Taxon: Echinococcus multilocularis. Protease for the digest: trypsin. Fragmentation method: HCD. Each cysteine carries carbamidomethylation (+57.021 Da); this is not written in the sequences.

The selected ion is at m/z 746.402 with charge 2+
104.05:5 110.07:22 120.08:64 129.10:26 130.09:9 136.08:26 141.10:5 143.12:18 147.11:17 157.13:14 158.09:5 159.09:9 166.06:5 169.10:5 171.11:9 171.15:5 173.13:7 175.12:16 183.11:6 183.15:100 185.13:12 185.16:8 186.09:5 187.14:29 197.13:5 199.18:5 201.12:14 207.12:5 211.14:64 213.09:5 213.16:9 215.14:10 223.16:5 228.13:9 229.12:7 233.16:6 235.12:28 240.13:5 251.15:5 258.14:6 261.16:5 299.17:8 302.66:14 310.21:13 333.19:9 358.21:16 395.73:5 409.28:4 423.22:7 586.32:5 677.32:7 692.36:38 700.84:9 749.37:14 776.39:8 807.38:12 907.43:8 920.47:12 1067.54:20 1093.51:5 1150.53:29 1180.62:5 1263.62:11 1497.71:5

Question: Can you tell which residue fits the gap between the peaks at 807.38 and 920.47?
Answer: Delta = 113.09; match: leucine or isoleucine (L/I) (residue mass 113.08).

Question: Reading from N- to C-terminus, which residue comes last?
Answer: The residue is lysine (K).

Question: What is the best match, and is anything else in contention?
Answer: TLPLFIDPTAFEK (good)

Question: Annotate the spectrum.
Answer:
Imm-F 120.08
y1-18 129.10
y1-17 130.09
y1 147.11
a2 187.14
b2-18 197.13
b2 215.14
y2-18 258.14
internal PLF 358.21
y3 423.22
internal PLFID 586.32
y6 692.36
y7 807.38
y8 920.47
y9 1067.54
y10 1180.62

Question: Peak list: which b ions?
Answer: b2.

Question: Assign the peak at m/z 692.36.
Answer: The peak at m/z 692.36 is y6: the last 6 residues (PTAFEK), charge 1+.

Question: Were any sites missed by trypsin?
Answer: None were missed.

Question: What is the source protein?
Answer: Peptidase s8 s53 subtilisin kexin sedolisin (EmuJ_000166800, A0A087W013), residues 796 to 808.